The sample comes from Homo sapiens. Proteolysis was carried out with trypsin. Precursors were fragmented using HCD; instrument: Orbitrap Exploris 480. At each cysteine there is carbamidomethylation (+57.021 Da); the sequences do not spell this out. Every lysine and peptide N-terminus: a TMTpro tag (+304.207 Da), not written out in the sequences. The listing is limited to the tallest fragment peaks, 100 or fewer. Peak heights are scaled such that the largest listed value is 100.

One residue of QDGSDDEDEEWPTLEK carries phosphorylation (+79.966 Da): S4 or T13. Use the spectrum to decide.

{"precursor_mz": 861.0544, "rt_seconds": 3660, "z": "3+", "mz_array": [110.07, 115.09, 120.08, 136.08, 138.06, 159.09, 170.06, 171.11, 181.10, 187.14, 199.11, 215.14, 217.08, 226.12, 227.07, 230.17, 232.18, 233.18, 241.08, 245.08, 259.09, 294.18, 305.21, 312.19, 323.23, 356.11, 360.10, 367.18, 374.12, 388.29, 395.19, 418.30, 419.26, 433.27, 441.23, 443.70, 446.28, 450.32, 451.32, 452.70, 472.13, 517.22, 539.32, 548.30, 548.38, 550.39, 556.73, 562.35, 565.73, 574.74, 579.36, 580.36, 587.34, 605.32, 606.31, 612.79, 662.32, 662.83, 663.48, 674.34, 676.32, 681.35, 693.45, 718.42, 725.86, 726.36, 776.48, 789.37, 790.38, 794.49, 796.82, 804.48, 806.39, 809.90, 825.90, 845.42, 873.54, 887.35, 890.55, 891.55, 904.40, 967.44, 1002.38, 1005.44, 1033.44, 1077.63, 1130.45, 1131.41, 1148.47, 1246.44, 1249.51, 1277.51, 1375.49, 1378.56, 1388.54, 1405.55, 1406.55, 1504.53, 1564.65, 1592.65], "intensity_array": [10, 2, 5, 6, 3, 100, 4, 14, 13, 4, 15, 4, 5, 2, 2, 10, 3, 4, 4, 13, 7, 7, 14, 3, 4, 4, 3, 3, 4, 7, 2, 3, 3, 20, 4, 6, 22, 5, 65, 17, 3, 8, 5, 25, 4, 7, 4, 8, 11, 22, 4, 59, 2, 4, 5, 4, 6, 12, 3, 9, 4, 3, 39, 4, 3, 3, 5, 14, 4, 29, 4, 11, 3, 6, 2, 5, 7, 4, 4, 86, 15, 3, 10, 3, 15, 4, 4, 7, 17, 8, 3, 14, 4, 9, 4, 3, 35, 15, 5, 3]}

The answer is S4, corresponding to QDGS[Phospho]DDEDEEWPTLEK. On the basis of y5(2+) at 446.28, y4 at 794.49 and y5 at 891.55, the site that fits is S4, not T13.

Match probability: 0.99
Fragment assignments:
* 451.32 = y1 +K
* 580.36 = y2 +E
* 693.45 = y3 +L
* 794.49 = y4 +T
* 891.55 = y5 +P
* 446.28 = y5(2+)
* 1077.63 = y6 +W
* 539.32 = y6(2+)
* 433.27 = b1 +Q
* 548.30 = b2 +D
* 605.32 = b3 +G
* 887.35 = b5 +S[Phospho]D
* 1002.38 = b6 +D
* 1131.41 = b7 +E
* 1246.44 = b8 +D
* 1375.49 = b9 +E
* 1504.53 = b10 +E
* 562.35 = y2-H2O
* 776.48 = y4-H2O
* 873.54 = y5-H2O
* 674.34 = b4-H3PO4
* 789.37 = b5-H3PO4
* 904.40 = b6-H3PO4
* 1033.44 = b7-H3PO4
* 1148.47 = b8-H3PO4
* 1277.51 = b9-H3PO4
* 1406.55 = b10-H3PO4
* 171.11 = int. PT-CO
* 181.10 = int. PT-H2O
* 187.14 = int. TL-CO
* 199.11 = int. PT
* 215.14 = int. TL
* 217.08 = int. DE-CO
* 227.07 = int. DE-H2O
* 241.08 = int. EE-H2O
* 245.08 = int. DE
* 259.09 = int. EE
* 294.18 = int. PTL-H2O
* 312.19 = int. PTL
* 356.11 = int. EDE-H2O
* 360.10 = int. DDE
* 374.12 = int. EDE
* 441.23 = int. PTLE
* 159.09 = immonium W
* 305.21 = whole tag